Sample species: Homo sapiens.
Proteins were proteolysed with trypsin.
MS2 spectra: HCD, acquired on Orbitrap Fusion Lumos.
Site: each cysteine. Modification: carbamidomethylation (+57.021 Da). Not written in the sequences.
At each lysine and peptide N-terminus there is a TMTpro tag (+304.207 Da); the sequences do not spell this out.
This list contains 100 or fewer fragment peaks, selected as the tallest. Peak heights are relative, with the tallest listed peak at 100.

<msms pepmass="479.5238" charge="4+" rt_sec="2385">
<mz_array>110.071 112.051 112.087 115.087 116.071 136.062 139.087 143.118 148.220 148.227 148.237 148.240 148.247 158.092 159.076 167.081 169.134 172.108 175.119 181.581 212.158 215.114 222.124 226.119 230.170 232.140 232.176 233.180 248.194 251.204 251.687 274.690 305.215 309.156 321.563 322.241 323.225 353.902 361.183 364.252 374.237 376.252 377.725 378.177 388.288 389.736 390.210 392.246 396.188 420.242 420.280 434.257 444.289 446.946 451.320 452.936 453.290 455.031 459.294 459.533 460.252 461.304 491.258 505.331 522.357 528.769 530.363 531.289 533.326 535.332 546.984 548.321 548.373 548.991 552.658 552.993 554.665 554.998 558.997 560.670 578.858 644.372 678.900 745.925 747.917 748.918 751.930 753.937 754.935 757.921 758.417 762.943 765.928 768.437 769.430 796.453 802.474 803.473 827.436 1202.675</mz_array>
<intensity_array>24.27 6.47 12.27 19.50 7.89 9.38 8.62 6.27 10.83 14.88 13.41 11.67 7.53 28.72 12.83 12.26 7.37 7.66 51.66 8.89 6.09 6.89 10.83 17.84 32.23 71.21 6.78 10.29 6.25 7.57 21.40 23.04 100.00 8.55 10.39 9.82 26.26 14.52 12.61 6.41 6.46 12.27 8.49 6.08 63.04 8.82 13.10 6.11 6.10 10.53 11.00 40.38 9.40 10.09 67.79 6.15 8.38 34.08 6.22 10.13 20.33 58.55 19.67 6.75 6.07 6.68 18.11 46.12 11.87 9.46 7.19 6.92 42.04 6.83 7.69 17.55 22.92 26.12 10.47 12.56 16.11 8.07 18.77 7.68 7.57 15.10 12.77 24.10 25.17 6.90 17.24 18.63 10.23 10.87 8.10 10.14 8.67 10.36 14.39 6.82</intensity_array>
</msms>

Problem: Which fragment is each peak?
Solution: 305.215 (cleaved tag), 232.140 (y2), 175.119 (y1), 531.289 (y5), 455.031 (p-98^4+), 158.092 (y1-17), 460.252 (y4), 678.900 (y10-98^2+), 758.417 (y7), 827.436 (y8-98), 361.183 (y3), 112.087 (imm(R-17)), 644.372 (y6), 215.114 (y2-17)

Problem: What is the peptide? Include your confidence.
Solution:
1. RPKS(ph)NIAVEGR (confidence 99%)

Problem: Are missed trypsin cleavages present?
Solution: Number missed: 1, directly after K3.

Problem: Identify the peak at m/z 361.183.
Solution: The signal at m/z 361.183 corresponds to y3, namely the last 3 residues (EGR), charge 1+.

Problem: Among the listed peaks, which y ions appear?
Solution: y1, y2, y3, y4, y5, y6 and y7.